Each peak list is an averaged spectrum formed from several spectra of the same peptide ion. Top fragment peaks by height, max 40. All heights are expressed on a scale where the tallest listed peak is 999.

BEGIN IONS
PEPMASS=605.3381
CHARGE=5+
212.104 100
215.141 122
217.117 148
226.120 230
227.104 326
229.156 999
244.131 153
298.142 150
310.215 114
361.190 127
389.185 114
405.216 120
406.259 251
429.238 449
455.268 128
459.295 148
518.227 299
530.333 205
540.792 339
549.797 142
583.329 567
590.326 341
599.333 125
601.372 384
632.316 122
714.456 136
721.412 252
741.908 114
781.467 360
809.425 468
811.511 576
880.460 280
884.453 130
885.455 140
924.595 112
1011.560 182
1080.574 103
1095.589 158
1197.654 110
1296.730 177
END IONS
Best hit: IGQVKDENITVVWVPGAYELPLAAGALAK - 0.90
Monoisotopic mass: 3021.6539 Da
Bond coverage: 12 of 28
From protein: 6,7-dimethyl-8-ribityllumazine synthase (ribE, P61714)
Matched peaks:
| m/z | ion |
|---|---|
| 459.295 | y5 |
| 530.333 | y6 |
| 601.372 | y7 |
| 714.456 | y8 |
| 811.511 | y9 |
| 406.259 | y9^2+ |
| 924.595 | y10 |
| 721.412 | y15^2+ |
| 884.453 | b8 |
| 549.797 | b10^2+ |
| 1197.654 | b11 |
| 599.333 | b11^2+ |
| 1296.730 | b12 |
| 741.908 | b13^2+ |
| 1080.574 | b10-18 |
| 540.792 | b10-18^2+ |
| 590.326 | b11-18^2+ |
| 226.120 | int. PGA |
| 389.185 | int. PGAY |
| 518.227 | int. PGAYE |
| 885.455 | b8 13C |

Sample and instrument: The sample under study is from Escherichia coli. Fragmentation by HCD.